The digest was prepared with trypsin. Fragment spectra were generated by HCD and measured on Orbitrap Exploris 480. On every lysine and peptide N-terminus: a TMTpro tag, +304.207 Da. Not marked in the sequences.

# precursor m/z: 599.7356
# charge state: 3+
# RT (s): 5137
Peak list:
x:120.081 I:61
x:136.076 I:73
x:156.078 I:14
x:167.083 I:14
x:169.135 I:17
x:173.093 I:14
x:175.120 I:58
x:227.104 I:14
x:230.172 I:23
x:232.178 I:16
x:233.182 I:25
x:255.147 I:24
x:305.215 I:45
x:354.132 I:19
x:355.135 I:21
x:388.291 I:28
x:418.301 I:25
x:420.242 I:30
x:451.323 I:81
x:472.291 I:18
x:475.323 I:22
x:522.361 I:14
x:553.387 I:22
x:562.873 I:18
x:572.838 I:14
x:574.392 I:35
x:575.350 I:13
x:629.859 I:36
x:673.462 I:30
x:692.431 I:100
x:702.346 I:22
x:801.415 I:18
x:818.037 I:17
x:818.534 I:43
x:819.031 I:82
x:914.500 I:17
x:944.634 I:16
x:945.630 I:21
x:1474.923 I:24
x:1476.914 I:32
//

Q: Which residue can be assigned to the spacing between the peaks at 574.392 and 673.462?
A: The gap comes to 99.070. The residue that fits is valine (V), residue mass 99.068.

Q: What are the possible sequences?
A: GLVVKPGSK, good

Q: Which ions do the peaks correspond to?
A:
mz,ion
692.431,y4
451.323,y1
305.215,whole tag
574.392,b3
673.462,b4
475.323,b2
553.387,b5++
562.873,y5++

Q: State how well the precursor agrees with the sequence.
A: Theoretical m/z 599.7308; mass error +8.0 ppm.